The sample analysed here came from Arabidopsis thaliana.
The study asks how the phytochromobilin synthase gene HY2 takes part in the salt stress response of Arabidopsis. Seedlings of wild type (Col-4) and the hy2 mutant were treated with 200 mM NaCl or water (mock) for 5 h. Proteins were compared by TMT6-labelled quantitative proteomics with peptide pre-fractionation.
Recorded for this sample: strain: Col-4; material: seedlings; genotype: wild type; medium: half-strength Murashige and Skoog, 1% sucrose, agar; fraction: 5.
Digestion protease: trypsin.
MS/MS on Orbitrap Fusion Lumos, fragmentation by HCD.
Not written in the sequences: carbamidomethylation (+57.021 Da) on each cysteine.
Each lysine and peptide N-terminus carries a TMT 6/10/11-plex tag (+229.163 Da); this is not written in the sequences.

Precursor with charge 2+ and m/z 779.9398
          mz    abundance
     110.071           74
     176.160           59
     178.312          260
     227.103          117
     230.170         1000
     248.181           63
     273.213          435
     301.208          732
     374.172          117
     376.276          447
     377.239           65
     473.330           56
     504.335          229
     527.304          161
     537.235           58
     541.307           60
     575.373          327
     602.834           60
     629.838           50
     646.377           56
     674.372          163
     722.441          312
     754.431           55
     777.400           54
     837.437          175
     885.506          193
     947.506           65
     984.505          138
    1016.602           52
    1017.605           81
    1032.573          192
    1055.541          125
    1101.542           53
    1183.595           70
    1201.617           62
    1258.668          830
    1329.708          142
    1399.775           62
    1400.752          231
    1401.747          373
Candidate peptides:
1. APEFYFAQK (very high)
Mods: only the fixed ones | Intensity explained: 75% | Protein: Cellulose synthase A catalytic subunit 1 [UDP-forming] (CESA1, O48946) | Species: Arabidopsis thaliana | Neutral mass: 1557.865 Da | Residues the ladder does not order: P2-E3
Peak identities:
227.103,internal-PE
230.170,cleaved tag
273.213,a1
301.208,b1
374.172,internal-PEF
376.276,y1
504.335,y2
527.304,b3
537.235,internal-PEFY
575.373,y3
629.838,y8^2+
646.377,a4
674.372,b4
722.441,y4
837.437,b5
885.506,y5
984.505,b6
1032.573,y6
1055.541,b7
1183.595,b8
1258.668,y8